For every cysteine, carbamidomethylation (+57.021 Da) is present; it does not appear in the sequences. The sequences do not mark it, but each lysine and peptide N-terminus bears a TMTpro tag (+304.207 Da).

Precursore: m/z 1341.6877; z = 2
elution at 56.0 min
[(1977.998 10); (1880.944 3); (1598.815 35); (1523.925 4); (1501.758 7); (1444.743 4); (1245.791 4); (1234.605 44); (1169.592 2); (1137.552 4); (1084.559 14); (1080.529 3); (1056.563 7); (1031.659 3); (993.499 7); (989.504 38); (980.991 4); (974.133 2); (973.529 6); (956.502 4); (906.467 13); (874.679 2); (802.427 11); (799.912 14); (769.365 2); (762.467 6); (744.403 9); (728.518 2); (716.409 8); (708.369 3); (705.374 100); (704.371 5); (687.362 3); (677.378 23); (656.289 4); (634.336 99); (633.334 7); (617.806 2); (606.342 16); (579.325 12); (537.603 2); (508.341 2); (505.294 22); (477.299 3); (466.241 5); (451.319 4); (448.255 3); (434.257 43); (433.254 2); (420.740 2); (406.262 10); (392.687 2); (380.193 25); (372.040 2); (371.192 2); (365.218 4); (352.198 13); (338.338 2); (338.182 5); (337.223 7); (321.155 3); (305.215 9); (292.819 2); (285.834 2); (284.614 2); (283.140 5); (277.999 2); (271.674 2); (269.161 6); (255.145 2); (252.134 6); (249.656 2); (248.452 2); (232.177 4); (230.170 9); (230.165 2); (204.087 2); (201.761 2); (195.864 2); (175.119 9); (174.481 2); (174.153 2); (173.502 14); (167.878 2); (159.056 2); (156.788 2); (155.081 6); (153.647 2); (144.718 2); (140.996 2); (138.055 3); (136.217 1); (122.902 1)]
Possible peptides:
1. EAEAPPGQPGPLPGSSPTELQYR (99%)
Chemical formula: C112[13C]7H185N29[15N]2O39; Theoretical neutral mass: 2681.3621 Da; Precursor error: -0.5 ppm; Bond coverage: 19 of 22
Labelled peaks:
175.119 y1
338.182 y2
466.241 y3
579.325 y4
708.369 y5
906.467 y7
993.499 y8
1080.529 y9
1137.552 y10
1234.605 y11
617.806 y11(2+)
1444.743 y13
1501.758 y14
1598.815 y15
799.912 y15(2+)
1880.944 y18
1977.998 y19
989.504 y19(2+)
434.257 b1
505.294 b2
634.336 b3
705.374 b4
802.427 b5
956.502 b7
1084.559 b8
321.155 y2-NH3
980.991 y19-NH3(2+)
687.362 b4-H2O
406.262 a1
477.299 a2
606.342 a3
677.378 a4
1056.563 a8
155.081 PG internal
252.134 PPG internal
283.140 PGQ internal
365.218 PGPL internal
371.192 ELQ internal
380.193 PPGQ internal
305.215 tag ion

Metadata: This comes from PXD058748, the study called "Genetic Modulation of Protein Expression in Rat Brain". Biological source: Rattus norvegicus. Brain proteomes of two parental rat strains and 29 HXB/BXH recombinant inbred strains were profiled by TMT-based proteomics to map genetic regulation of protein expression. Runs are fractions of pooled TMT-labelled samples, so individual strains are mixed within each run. The sample: material: whole brain. The enzyme used for digestion was trypsin. The mass spectrometer used was Orbitrap Fusion, with HCD as the fragmentation method.